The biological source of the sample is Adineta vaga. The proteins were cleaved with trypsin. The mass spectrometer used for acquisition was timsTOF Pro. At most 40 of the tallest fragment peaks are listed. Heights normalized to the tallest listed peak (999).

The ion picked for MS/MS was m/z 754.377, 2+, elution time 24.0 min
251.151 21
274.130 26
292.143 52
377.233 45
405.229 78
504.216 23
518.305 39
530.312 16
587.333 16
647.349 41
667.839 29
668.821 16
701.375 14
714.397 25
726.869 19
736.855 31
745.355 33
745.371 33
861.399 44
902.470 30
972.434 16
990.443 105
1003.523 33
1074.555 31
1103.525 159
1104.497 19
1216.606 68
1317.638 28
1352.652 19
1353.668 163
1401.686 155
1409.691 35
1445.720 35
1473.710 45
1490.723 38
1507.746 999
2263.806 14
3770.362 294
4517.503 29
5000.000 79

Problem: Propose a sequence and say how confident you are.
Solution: GPHIIEC(+57.02)NANINR
Chance of being right: 99%

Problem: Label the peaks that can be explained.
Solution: b3-H2O (274.130), b3 (292.143), b4 (405.229), b5 (518.305), y5 (587.333), b6 (647.349), y11-NH3++ (668.821), y6 (701.375), precursor-H2O++ (745.371), y7 (861.399), y8-H2O (972.434), y8 (990.443), y9 (1103.525), y10 (1216.606), y11 (1353.668), precursor (1507.746)